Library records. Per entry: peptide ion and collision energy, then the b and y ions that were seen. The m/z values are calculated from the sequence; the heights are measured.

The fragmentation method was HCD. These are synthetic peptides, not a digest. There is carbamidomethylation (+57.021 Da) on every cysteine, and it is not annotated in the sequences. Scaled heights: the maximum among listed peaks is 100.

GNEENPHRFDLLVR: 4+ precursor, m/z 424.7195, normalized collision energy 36
[172.072 11] b(2)
[175.119 44] y(1)
[274.187 37] y(2)
[352.542 6] y(8) 3+
[384.893 27] y(9) 3+
[387.271 25] y(3)
[459.780 43] y(7) 2+
[500.355 46] y(4)
[528.309 58] y(8) 2+
[576.835 100] y(9) 2+
[615.382 10] y(5)
[633.857 21] y(10) 2+
[698.378 3] y(11) 2+
[762.451 18] y(6)

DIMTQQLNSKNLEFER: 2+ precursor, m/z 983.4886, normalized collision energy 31
[175.119 25] y(1)
[229.118 59] b(2)
[304.162 8] y(2)
[360.159 34] b(3)
[451.230 43] y(3)
[461.206 27] b(4)
[580.273 25] y(4)
[589.265 10] b(5)
[625.330 5] y(10) 2+
[689.360 18] y(11) 2+
[693.357 19] y(5)
[717.324 27] b(6)
[753.389 32] y(12) 2+
[803.913 88] y(13) 2+
[807.400 47] y(6)
[830.408 17] b(7)
[869.433 100] y(14) 2+
[925.975 30] y(15) 2+
[935.495 26] y(7)
[944.451 7] b(8)
[1022.527 47] y(8)
[1031.483 5] b(9)
[1136.569 96] y(9)
[1249.654 70] y(10)
[1273.620 2] b(11)
[1377.712 54] y(11)
[1386.705 7] b(12)
[1505.771 24] y(12)
[1515.747 7] b(13)
[1606.818 20] y(13)
[1737.859 2] y(14)

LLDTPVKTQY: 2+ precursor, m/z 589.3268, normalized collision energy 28
[182.081 22] y(1)
[227.175 53] b(2)
[310.140 3] y(2)
[342.202 31] b(3)
[368.205 11] y(6) 2+
[411.187 3] y(3)
[418.729 4] y(7) 2+
[443.250 26] b(4)
[498.790 2] b(9) 2+
[539.282 19] y(4)
[638.351 4] y(5)
[639.371 3] b(6)
[735.404 100] y(6)
[767.466 3] b(7)
[836.451 34] y(7)
[868.514 9] b(8)
[951.478 84] y(8)
[996.572 17] b(9)
[1064.562 11] y(9)

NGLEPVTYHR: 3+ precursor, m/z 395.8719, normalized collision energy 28
[156.593 2] y(2) 2+
[172.072 17] b(2)
[175.119 21] y(1)
[238.124 5] y(3) 2+
[285.156 13] b(3)
[288.648 17] y(4) 2+
[312.178 28] y(2)
[338.182 8] y(5) 2+
[386.709 100] y(6) 2+
[414.198 6] b(4)
[451.230 5] y(7) 2+
[475.241 39] y(3)
[511.251 2] b(5)
[536.283 2] y(9) 2+
[576.289 98] y(4)
[675.357 23] y(5)
[772.410 32] y(6)
[901.453 2] y(7)

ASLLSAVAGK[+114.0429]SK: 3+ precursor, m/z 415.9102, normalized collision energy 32
[147.113 3] y(1)
[159.076 17] b(2)
[234.145 16] y(2)
[238.645 2] y(3) 2+
[267.156 1] y(4) 2+
[272.160 9] b(3)
[302.674 4] y(5) 2+
[352.208 2] y(6) 2+
[385.245 4] b(4)
[472.277 3] b(5)
[476.283 22] y(3)
[533.304 69] y(4)
[543.314 5] b(6)
[544.327 1] y(10) 2+
[604.341 100] y(5)
[703.410 19] y(6)
[774.447 12] y(7)
[861.479 28] y(8)
[974.563 4] y(9)

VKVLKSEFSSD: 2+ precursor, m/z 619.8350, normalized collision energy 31
[134.045 11] y(1)
[221.077 58] y(2)
[228.171 68] b(2)
[308.109 15] y(3)
[327.239 28] b(3)
[440.323 18] b(4)
[455.177 7] y(4)
[509.800 6] b(9) 2+
[568.418 7] b(5)
[570.301 40] y(10) 2+
[671.252 5] y(6)
[784.493 5] b(7)
[799.347 32] y(7)
[912.431 47] y(8)
[931.561 19] b(8)
[1011.499 100] y(9)
[1018.593 21] b(9)
[1105.625 3] b(10)